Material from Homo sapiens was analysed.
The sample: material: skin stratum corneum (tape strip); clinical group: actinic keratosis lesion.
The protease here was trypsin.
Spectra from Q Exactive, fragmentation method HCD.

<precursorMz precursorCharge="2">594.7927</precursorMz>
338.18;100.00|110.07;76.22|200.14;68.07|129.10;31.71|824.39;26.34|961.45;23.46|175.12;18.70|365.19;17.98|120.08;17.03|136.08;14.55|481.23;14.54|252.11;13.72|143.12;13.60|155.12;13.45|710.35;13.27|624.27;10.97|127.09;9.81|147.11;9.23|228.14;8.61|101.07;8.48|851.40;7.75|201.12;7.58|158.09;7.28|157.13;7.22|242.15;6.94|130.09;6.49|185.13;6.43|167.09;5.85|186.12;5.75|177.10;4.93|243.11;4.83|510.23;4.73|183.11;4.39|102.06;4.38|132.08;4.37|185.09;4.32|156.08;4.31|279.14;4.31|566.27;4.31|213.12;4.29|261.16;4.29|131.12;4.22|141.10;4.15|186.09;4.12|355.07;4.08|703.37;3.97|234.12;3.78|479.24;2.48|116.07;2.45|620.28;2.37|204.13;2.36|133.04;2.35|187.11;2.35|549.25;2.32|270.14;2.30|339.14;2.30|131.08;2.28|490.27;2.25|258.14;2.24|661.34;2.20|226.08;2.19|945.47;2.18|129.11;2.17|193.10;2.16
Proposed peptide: [Carbamidomethyl]-GIHNSIGDYR, likely, 65% / other, unlikely, 35%
Observed mass: 1187.571 Da
Assigned peaks: y1 +R at 175.12; y2 +Y at 338.18; y4 +GD at 510.23; y6 +SI at 710.35; y7 +N at 824.39; y8 +H at 961.45; y8^2 at 481.23; b2 +[Carbamidomethyl]-GI at 228.14; b3 +H at 365.19; b4 +N at 479.24; b5 +S at 566.27; b8 +IGD at 851.40; y1-NH3 at 158.09; b6-H2O at 661.34; a2 at 200.14; int. SI-H2O at 183.11; int. SI at 201.12; int. HN at 252.11; int. SIG at 258.14; int. HNS at 339.14; imm H at 110.07; imm R at 129.11; imm Y at 136.08